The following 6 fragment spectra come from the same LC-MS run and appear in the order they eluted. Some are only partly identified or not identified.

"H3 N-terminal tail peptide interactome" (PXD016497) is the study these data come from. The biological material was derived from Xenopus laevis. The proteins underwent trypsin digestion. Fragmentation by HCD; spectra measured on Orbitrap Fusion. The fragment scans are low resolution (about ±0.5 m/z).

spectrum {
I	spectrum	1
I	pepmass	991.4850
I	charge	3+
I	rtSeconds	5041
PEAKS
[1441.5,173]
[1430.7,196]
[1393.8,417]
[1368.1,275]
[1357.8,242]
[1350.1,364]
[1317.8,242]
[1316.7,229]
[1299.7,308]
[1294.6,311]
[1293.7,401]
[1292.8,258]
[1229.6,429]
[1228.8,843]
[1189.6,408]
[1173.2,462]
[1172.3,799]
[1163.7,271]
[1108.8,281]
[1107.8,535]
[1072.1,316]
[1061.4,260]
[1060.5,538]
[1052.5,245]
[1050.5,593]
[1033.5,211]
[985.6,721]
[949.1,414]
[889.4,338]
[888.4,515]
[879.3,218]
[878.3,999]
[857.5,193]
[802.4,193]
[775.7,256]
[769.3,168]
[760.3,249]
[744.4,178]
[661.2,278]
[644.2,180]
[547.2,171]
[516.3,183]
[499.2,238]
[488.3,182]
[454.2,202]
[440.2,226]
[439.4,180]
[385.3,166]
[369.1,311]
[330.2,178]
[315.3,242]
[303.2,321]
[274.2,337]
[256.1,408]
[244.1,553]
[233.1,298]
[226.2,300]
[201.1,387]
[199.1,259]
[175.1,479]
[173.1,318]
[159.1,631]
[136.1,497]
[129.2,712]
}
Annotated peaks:
y1+ +R 175.1
y4+ +AWD 547.2
y5+ +N 661.2
y6+ +V 760.3
y7+ +Q 888.4
y9+ +AT 1060.5
y10+ +Q(deam) 1189.6
y11+ +Q 1317.8
y12+ +L 1430.7
y17++ 1050.5
y19++ +ED 1172.3
y21++ +EL 1293.7
y22++ +L 1350.1
y23++ +S 1393.8
b2+ +WS 274.2
b4+ +LE 516.3
b5++ +L 315.3
y5-NH3+ 644.2
y19-H2O++ 1163.7
b2-H2O+ 256.1
a4+ 488.3
precursor-H2O+++ 985.6
Imm-W 159.1
y7+ isotope 889.4
y9+ isotope 1061.4
Best candidate: WSLELEDQEKHFLQQ(deam)ATQVNAWDR - 0.40 or WSLELEDQEKHFLQQATQVNAWDR isolated at M+1 - 0.30 or WSLELEDQEKHFLQQATQ(deam)VNAWDR - 0.10 or something unlisted - 0.20
A deamidated peptide is hard to tell from a heavier isotope of the unmodified one.
Neutral mass: 2971.433 Da

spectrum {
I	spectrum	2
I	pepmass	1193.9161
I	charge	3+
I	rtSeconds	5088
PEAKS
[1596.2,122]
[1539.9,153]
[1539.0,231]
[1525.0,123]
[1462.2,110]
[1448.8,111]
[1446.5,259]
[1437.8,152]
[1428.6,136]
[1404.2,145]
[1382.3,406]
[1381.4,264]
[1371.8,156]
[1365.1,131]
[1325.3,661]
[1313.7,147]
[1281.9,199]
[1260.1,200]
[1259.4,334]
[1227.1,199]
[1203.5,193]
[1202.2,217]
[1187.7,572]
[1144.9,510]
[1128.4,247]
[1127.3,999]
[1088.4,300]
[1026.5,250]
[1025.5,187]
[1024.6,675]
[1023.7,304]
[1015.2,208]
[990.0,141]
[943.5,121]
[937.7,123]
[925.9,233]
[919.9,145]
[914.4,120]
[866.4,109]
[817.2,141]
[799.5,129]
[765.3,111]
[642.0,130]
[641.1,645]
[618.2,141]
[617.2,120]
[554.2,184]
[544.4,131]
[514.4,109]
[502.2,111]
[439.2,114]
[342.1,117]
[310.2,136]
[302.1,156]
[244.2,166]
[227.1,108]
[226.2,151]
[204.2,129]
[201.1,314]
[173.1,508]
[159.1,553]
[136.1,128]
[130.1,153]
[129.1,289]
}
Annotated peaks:
y2+ +YK 310.2
y3+ +E 439.2
y4+ +D 554.2
y5++ +E 342.1
y14++ 919.9
y16++ +PI 1024.6
y17++ +K 1088.4
y20++ +NDI 1259.4
y21++ +M 1325.3
y23++ +EL 1446.5
y24+++ +W 1026.5
y26+++ +WD 1127.3
b2+ +TV 201.1
b4+ +WD 502.2
b6+ +WE 817.2
b23++ 1448.8
y1-H2O+ 129.1
a2+ 173.1
y18++ or b27+++ 1144.9
precursor-H2O+++ 1187.7
Imm-Y 136.1
Imm-W 159.1
Best candidate: TVWDWELMNDIKPIWQ(deam)RPSKEIEEDEYK isolated at M+1 - 0.40 or TVWDWELMN(deam)DIKPIWQRPSKEIEEDEYK isolated at M+1 - 0.25 or TVWDWELMNDIKPIWQRPSKEIEEDEYK isolated at M+2 - 0.20
A deamidated peptide is hard to tell from a heavier isotope of the unmodified one.
Neutral mass: 3578.726 Da (M+1 peak)

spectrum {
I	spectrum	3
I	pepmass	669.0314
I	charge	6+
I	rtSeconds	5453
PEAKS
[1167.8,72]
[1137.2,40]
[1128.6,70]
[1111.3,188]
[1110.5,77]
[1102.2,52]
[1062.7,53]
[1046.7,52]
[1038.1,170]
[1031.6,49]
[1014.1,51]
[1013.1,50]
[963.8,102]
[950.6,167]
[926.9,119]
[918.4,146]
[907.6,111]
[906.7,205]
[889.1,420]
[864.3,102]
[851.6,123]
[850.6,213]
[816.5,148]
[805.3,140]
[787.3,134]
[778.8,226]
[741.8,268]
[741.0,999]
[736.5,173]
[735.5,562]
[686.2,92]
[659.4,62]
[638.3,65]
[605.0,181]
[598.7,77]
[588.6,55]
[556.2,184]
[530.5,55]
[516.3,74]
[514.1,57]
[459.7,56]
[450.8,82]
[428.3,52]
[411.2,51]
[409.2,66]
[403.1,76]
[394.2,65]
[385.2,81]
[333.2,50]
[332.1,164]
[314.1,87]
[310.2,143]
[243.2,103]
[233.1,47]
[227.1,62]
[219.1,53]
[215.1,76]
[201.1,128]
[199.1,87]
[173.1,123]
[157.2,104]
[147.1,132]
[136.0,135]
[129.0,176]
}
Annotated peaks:
y1+ +K 147.1
y2+ +Y 310.2
y3+ +V 409.2
y12++ 735.5
y19++ 1110.5
y19+++ 741.0
y20+++ +L 778.8
y21+++ +I 816.5
y22+++ +C 850.6
y23+++ +D 889.1
y24+++ +L 926.9
b9+ 805.3
b9++ 403.1
b10+ +L 918.4
b10++ 459.7
b11+ +L 1031.6
b11++ 516.3
y1-H2O+ 129.0
b4-NH3+ 385.2
b8-H2O+ 686.2
b9-H2O+ 787.3
Imm-Y 136.0
Best candidate: KEGSGSGTTLLEALDCILPPSRPTDKPLRLPLQDVYK isolated at M+1 - 0.95
Neutral mass: 4008.145 Da (M+1 peak)

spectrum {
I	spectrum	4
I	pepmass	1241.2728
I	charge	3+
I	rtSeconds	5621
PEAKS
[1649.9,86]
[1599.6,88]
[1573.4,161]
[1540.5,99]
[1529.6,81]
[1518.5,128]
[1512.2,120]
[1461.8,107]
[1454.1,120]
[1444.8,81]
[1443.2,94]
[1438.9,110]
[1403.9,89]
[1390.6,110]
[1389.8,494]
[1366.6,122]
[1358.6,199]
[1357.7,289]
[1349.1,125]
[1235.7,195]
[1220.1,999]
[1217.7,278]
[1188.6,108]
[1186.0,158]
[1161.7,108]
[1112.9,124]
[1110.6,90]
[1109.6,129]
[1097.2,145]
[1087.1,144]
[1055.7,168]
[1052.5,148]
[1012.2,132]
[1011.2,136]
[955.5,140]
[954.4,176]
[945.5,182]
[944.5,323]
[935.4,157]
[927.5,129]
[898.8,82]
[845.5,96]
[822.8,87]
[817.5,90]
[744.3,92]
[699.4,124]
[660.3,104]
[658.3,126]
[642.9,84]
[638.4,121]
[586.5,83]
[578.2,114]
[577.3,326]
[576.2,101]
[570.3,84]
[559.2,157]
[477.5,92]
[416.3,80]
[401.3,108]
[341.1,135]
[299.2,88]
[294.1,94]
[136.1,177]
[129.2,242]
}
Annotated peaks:
y2+ +FK 294.1
y4+ +PW 577.3
y19++ 1112.9
y21++ +PI 1217.7
y25++ 1438.9
y28++ +PAT 1573.4
b3+ +KIG 299.2
b5+ +YN 576.2
b7+ +PA 744.3
b8+ +T 845.5
b9+ +V 944.5
b11+ +PF 1188.6
y1-H2O+ 129.2
b9-NH3+ 927.5
b13-H2O+ 1366.6
a8+ 817.5
b5-NH3+ or y4-H2O+ 559.2
Imm-Y 136.1
y4+ isotope 578.2
b9+ isotope 945.5
Best candidate: KIGYNPATVPFVPISGWHGDNMLEASTNM(ox)PWFK isolated at M+1 - 0.55 or KIGYNPATVPFVPISGWHGDNM(ox)LEASTNMPWFK isolated at M+1 - 0.25 or KIGYNPATVPFVPISGWHGDN(deam)MLEASTNM(ox)PWFK - 0.10
Neutral mass: 3720.797 Da (M+1 peak)

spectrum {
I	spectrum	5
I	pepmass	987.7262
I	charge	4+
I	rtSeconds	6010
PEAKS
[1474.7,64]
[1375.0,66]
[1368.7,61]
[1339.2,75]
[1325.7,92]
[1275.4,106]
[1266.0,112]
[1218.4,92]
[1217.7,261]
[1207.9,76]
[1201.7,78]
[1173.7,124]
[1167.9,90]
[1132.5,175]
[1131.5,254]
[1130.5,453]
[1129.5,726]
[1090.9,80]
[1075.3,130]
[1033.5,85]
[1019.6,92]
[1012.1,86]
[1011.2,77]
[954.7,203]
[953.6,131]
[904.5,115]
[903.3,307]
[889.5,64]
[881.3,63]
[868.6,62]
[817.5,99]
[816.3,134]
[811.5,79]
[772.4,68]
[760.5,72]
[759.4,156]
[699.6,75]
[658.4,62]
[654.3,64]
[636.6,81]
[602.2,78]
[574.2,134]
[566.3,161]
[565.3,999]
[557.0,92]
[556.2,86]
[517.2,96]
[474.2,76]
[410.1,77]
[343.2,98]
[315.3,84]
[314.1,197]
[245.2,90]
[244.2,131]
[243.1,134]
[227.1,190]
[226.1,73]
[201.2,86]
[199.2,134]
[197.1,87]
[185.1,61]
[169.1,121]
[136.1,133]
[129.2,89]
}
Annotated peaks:
y7+ 517.2
y8+ +G 574.2
y10+ +GQ 759.4
y11+ +G 816.3
y12+ +S 903.3
y14+ +PE 1129.5
y14++ 565.3
y16+ +PV 1325.7
b6+ 654.3
b16++ 954.7
b17++ +I 1011.2
b18++ +Q 1075.3
y8-H2O+ 556.2
b2-H2O+ 226.1
b2-NH3+ 227.1
b4-H2O+ 410.1
y10+ isotope 760.5
y12+ isotope 904.5
y14+ isotope 1130.5
Best candidate: ENPSLLQQISQHQEQFIQMLNDPVPESGGQGGGGGGGR isolated at M+1 - 0.85 or something unlisted - 0.15
Neutral mass: 3946.876 Da (M+1 peak)

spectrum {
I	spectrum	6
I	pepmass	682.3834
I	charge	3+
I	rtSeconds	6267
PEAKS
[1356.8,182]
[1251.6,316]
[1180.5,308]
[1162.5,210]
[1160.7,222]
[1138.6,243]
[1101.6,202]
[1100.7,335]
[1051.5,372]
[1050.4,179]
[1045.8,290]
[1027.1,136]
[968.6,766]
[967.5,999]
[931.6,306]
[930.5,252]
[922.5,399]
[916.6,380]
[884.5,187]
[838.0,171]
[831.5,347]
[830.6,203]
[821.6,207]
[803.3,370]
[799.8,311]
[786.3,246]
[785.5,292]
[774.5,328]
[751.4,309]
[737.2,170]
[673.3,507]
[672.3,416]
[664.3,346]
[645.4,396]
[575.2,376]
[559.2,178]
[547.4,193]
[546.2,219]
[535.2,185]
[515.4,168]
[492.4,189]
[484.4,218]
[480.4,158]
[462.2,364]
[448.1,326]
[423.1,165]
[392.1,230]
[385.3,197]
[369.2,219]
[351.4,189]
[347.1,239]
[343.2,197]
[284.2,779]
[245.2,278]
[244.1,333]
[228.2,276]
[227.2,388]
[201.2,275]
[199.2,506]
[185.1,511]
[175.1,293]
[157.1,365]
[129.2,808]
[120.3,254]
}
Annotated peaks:
y1+ +R 175.1
y3+ +WT 462.2
y4+ +L 575.2
y6+ +DL 803.3
y7+ +L 916.6
y9+ +DE 1160.7
b5+ 559.2
b6+ +L 672.3
b7+ +L 785.5
b8+ +V 884.5
Best candidate: KETTVLLVDELDLLWTR isolated at M+1 - 0.99
Neutral mass: 2044.128 Da (M+1 peak)